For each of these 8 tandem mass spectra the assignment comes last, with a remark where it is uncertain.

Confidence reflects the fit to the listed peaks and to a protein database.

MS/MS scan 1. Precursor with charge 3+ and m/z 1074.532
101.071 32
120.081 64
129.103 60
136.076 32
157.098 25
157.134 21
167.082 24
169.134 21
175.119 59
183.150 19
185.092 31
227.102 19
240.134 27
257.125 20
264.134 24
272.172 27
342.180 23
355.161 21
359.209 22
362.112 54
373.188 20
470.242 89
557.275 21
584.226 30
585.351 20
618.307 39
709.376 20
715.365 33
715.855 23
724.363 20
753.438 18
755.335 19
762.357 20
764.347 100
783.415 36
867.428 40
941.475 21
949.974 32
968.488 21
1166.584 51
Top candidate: GVGIQQGLPSSISPPFQPPS(+79.97)PTTSATASFQR selected as M+1, likely, 80%
Peak assignments: y1 (175.12) | y6 (709.38) | y8 (867.43) | y9 (968.49) | y11 (1166.58) | y14 2+ (764.35) | b2 (157.10) | b8 (753.44) | y12-H3PO4 2+ (618.31) | y14-H3PO4 2+ (715.37) | y14-H2O 2+ (755.34) | y18-H3PO4 2+ (949.97) | a2 (129.10) | internal PS-H2O (167.08) | internal PS (185.09) | internal QQ (257.13) | internal PPF (342.18) | internal PPS(+79.97) (362.11) | internal PFQ (373.19) | internal PPFQ (470.24) | immonium Q (101.07) | immonium F (120.08)

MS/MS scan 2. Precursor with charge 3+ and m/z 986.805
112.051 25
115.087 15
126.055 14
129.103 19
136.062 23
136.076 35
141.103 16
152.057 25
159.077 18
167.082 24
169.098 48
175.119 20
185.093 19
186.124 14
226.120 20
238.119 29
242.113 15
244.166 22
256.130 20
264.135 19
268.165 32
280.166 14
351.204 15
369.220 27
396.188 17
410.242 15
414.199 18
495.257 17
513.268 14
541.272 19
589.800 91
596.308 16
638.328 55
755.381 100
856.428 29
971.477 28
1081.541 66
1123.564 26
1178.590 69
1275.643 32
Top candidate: TGSPAVTPGPGHNLSAAS(+79.97)PPPQTPGGSQGPR selected as M+1, toss-up, 45% or TGSPAVTPGPGHNLS(+79.97)AASPPPQTPGGSQGPR selected as M+1, toss-up, 40%
Peak assignments (first sequence): y1 (175.12) | y8 (755.38) | y9 (856.43) | y11 (1081.54) | y11 2+ (541.27) | y12 (1178.59) | y12 2+ (589.80) | y13 (1275.64) | y13 2+ (638.33) | b2 (159.08) | b5 (414.20) | b6 (513.27) | y5-NH3 2+ (264.14) | y24-H3PO4 2+ (1123.56) | b5-H2O (396.19) | b6-H2O (495.26) | b7-H2O (596.31) | internal PA-CO (141.10) | internal SP-H2O (167.08) | internal PA (169.10) | internal SP (185.09) | internal PQ (226.12) | internal SPA-H2O (238.12) | internal GSP (242.11) | internal SPA (256.13) | internal PAV (268.17)

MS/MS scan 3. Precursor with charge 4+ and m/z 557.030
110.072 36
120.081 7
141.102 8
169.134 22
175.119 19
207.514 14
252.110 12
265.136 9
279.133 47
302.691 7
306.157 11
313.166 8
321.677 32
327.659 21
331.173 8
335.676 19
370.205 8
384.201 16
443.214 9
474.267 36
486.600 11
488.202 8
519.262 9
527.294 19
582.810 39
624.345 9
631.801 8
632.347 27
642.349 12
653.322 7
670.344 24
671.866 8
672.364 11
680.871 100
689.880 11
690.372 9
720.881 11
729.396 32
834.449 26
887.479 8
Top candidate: PAHHNLPPVSSRPPPS(+79.97)PTTR, very likely, 95%
Elemental formula: C94H150N31O30P
Calculated mass: 2224.0902 Da
Bonds covered: 8 of 19
Peak assignments: y1 (175.12) | y4 (474.27) | y11 2+ (631.80) | y14 3+ (519.26) | b3 (306.16) | b4 (443.21) | b5 2+ (279.13) | b6 (670.34) | b6 2+ (335.68) | b7 2+ (384.20) | y8-H3PO4 (834.45) | y11-H3PO4 2+ (582.81) | y12-H3PO4 2+ (632.35) | y13-H3PO4 2+ (680.87) | y14-H3PO4 2+ (729.40) | b6-NH3 (653.32) | a2 (141.10) | a6 (642.35) | internal HN (252.11) | internal SSR (331.17) | internal PVSSR (527.29) | internal PPVSSR (624.35) | immonium H (110.07)

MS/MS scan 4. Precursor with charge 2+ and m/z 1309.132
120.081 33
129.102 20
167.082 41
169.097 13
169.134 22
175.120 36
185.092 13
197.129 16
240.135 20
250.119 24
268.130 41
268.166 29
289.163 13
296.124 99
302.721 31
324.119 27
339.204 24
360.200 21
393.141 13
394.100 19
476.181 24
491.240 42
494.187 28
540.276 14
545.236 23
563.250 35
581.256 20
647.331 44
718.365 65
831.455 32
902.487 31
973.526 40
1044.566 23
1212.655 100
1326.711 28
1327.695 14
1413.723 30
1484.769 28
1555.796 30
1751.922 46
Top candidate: S(+79.97)VPSEPSTPVAASNPAAAAIAGVMANR selected as M+1, toss-up, 40% or SVPS(+79.97)EPSTPVAASNPAAAAIAGVMANR selected as M+1, long shot, 25% or SVPSEPST(+79.97)PVAASNPAAAAIAGVMANR selected as M+1, long shot, 20% or SVPSEPS(+79.97)TPVAASNPAAAAIAGVMANR selected as M+1, long shot, 10%
Peak assignments (first sequence): y1 (175.12) | y2 (289.16) | y3 (360.20) | y4 (491.24) | y6 (647.33) | y7 (718.37) | y8 (831.46) | y9 (902.49) | y10 (973.53) | y11 (1044.57) | y13 (1212.66) | y14 (1326.71) | y15 (1413.72) | y16 (1484.77) | y17 (1555.80) | y19 (1751.92) | b2-H3PO4 (169.10) | internal PS-H2O (167.08) | internal VP-CO (169.13) | internal PS (185.09) | internal VP (197.13) | internal PAA (240.14) | internal PVA (268.17) | internal PVAA (339.20) | internal PVAASN (540.28)

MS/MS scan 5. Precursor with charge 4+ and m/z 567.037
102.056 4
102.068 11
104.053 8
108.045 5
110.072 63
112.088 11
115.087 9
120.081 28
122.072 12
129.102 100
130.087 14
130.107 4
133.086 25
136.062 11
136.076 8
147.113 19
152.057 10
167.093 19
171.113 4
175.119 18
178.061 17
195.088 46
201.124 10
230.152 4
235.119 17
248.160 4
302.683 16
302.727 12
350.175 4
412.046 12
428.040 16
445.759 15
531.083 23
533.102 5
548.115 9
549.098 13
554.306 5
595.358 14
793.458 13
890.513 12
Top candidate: GHGTGLRS(+79.97)PESSKPPTPHLTK selected as M+1, toss-up, 50% or GHGTGLRSPESS(+79.97)KPPTPHLTK selected as M+1, long shot, 15% or GHGTGLRSPES(+79.97)SKPPTPHLTK selected as M+1, long shot, 15% or GHGT(+79.97)GLRSPESSKPPTPHLTK selected as M+1, long shot, 10%
Peak assignments (first sequence): y1 (147.11) | y2 (248.16) | y5 (595.36) | y7 (793.46) | y8 (890.51) | y8 2+ (445.76) | b2 (195.09) | y1-H2O (129.10) | y1-NH3 (130.09) | y2-H2O (230.15) | a2 (167.09) | immonium E (102.06) | immonium H (110.07) | immonium R-NH3 (112.09) | y1-H2O isotope (130.11)

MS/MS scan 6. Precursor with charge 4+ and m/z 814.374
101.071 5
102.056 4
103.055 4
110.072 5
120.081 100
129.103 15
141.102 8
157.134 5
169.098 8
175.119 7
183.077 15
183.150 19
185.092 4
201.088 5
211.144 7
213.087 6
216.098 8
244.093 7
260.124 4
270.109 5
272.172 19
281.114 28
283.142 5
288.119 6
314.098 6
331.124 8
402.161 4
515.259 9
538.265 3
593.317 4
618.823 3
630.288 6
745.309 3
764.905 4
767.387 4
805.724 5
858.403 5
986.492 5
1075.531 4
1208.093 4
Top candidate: QTTSTS(+79.97)DEN(+0.98)AKLDSPEIPIAPQQEPHSPR, long shot, 30% or QTTSTSDENAKLDS(+79.97)PEIPIAPQQEPHSPR selected as M+1, long shot, 15%
Peak assignments (first sequence): y1 (175.12) | y2 (272.17) | y5 (593.32) | y9 (1075.53) | y9 2+ (538.27) | b2-NH3 (213.09) | b12-H3PO4 2+ (630.29) | a1 (101.07) | immonium E (102.06) | immonium H (110.07)

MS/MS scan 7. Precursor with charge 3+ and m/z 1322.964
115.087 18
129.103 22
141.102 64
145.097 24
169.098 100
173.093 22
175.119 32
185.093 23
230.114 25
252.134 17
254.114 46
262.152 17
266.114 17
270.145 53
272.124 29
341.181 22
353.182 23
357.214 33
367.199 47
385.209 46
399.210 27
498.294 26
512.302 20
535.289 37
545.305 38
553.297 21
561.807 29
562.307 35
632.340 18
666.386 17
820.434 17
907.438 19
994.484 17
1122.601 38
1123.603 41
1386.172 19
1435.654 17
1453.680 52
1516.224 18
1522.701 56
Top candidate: TAPAPSSIITSAPYSDLTETLTKS(+79.97)PTSSSSSSTSPATTR selected as M+1, toss-up, 40% or TAPAPSSIITSAPYSDLTETLTKSPTSS(+79.97)SSSSTSPATTR selected as M+1, long shot, 15% or TAPAPSSIITSAPYSDLTETLTKSPTSSS(+79.97)SSSTSPATTR selected as M+1, long shot, 10% or TAPAPSSIITSAPYSDLTETLTKSPTS(+79.97)SSSSSTSPATTR selected as M+1, long shot, 10%
Peak assignments (first sequence): y1 (175.12) | y5 (545.31) | y6 (632.34) | y7 2+ (367.20) | y9 (907.44) | y10 (994.48) | y15 (1453.68) | b2 (173.09) | b3 (270.15) | b4 (341.18) | y15-H2O (1435.65) | y16-H3PO4 (1522.70) | y27-H3PO4 2+ (1386.17) | b3-H2O (252.13) | a2 (145.10) | internal PSS-H2O (254.11) | internal PSS (272.12) | internal PAPS (353.18) | internal PSSI (385.21) | internal PSSII (498.29) | internal PAPSSI (553.30)

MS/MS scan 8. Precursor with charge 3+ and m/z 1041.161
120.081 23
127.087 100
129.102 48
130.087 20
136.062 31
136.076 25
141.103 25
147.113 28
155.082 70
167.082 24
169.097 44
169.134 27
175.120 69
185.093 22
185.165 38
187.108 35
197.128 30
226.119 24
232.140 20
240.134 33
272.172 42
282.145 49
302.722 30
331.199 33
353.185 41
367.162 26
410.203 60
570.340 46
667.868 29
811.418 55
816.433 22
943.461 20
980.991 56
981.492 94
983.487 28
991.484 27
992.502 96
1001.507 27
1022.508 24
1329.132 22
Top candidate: LVGPPGDAGNTT(+79.97)PQNGFRGPPNPNDQIGPR selected as M+1, toss-up, 55%
Peak assignments: y1 (175.12) | y2 (272.17) | y5 (570.34) | y15 2+ (811.42) | y18 2+ (980.99) | y9-H2O (992.50) | y19-H3PO4 2+ (1022.51) | a2 (185.17) | internal PPGD (367.16) | immonium F (120.08) | y18 2+ isotope (981.49)

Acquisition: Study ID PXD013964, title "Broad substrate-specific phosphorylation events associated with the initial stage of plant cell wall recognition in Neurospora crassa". The sample under study is from Neurospora crassa. Enzyme: trypsin. Tandem mass spectra were obtained on Q Exactive.